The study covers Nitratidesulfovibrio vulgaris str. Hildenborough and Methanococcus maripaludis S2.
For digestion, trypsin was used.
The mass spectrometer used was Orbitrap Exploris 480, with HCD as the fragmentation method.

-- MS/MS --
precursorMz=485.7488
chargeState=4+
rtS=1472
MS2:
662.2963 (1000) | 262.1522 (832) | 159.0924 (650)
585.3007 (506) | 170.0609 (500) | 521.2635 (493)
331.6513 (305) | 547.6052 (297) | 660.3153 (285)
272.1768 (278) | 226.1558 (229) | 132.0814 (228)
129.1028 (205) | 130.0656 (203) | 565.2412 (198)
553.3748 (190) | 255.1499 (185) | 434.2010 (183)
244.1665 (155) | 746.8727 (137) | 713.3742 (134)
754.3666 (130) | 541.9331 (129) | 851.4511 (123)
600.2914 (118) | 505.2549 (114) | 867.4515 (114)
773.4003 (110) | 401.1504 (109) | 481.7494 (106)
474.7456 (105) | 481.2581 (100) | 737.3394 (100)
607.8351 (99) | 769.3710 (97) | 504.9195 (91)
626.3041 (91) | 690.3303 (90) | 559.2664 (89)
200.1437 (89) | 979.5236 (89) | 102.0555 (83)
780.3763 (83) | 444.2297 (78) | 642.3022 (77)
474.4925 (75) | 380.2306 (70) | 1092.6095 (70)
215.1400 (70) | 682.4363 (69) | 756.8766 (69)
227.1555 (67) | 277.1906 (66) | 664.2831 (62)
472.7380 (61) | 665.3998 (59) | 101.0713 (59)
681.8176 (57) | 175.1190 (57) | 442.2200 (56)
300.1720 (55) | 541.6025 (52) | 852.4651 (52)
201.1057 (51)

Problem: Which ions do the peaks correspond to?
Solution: 175.1190: y1; 262.1522: y2; 434.2010: y4; 565.2412: y5; 662.2963: y6; 331.6513: y6(2+); 444.2297: y8(2+); 472.7380: y9(2+); 521.2635: y10(2+); 756.8766: y13(2+); 504.9195: y13(3+); 547.6052: y14(3+); 585.3007: y15(3+); 300.1720: b2; 773.4003: b13-18(2+); 272.1768: a2; 226.1558: int(PK); 380.2306: int(PGPK); 401.1504: int(PMGD); 600.2914: int(QWRE); 626.3041: int(PKPMGD); 101.0713: Q immonium; 102.0555: E immonium; 159.0924: W immonium; 505.2549: y13(3+)+i

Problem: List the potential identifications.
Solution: WLQWREPGPKPMGDSR [99%]

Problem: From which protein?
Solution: Formate dehydrogenase, alpha subunit, selenocysteine-containing (fdnG-2, Q728X0, Nitratidesulfovibrio vulgaris), residues 623 to 638.

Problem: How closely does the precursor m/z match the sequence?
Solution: m/z (calc) = 485.7453; error = +7.1 ppm.

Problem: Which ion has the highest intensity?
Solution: The signal at m/z 662.2963 is annotated y6: the last 6 residues (PMGDSR), charge 1+.